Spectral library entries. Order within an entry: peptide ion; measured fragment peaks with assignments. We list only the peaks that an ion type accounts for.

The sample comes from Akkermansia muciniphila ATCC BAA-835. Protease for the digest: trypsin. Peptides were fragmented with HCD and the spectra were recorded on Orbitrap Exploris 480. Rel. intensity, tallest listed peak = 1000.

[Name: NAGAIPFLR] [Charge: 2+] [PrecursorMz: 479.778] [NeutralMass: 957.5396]
m/z | rel_int | Annotation
---: | ---: | ---:
120.081 | 83 | immonium F
158.092 | 431 | a2
169.061 | 32 | b2-NH3
175.119 | 96 | y1
186.087 | 350 | b2
200.103 | 32 | int(AGA)
211.144 | 18 | int(IP)
217.135 | 26 | int(PF-CO)
226.083 | 24 | b3-NH3
243.108 | 187 | b3
245.128 | 40 | int(PF)
266.665 | 62 | y4^2
271.177 | 19 | y2-NH3
286.151 | 19 | a4
288.205 | 15 | y2
297.120 | 57 | b4-NH3
314.146 | 218 | b4
358.212 | 27 | int(IPF)
435.272 | 16 | y3
515.298 | 102 | y4-NH3
532.324 | 1000 | y4
645.408 | 250 | y5
716.444 | 148 | y6
773.466 | 977 | y7
844.502 | 84 | y8
//
Estimated confidence: very high